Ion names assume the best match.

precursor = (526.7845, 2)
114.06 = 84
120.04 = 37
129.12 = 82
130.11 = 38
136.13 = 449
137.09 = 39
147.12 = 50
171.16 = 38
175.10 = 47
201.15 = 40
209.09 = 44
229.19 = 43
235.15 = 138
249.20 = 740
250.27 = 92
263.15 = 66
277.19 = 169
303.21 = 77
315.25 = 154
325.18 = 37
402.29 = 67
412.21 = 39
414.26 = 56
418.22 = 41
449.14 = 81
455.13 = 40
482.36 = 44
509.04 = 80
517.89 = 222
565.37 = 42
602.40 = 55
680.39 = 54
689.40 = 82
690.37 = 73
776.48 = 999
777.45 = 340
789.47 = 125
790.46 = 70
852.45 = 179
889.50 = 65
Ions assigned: y_1 +K = 147.12 | y_3 +PA = 315.25 | y_4 +S = 402.29 | y_6 +SL = 602.40 | y_7 +S = 689.40 | y_8 +S = 776.48 | y_9 +I = 889.50 | b_2 +YI = 277.19 | y_1-18 = 129.12 | y_2-17 = 201.15 | a_2 = 249.20 | parent-18^2 = 517.89 | y_8 13C = 777.45
Match: YISSSLSPAK
Conf.: 0.99
Mods: none
Elemental formula: C47H77N11O16
Precursor error: -0.5 ppm
Explained intensity: 59%
Bond coverage: 7 of 9
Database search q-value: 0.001
Source protein: Transcription termination/antitermination protein NusA (nusA, B8I6E4)
Protein positions: 282-291
Organism: Ruminiclostridium cellulolyticum
Residues whose order the peaks leave open: S5-L6, P8-A9

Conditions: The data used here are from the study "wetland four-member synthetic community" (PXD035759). Enzyme: trypsin. Which instrument and fragmentation? LTQ Orbitrap Elite and HCD. Fragments were measured at unit resolution, so match them within 0.5 m/z.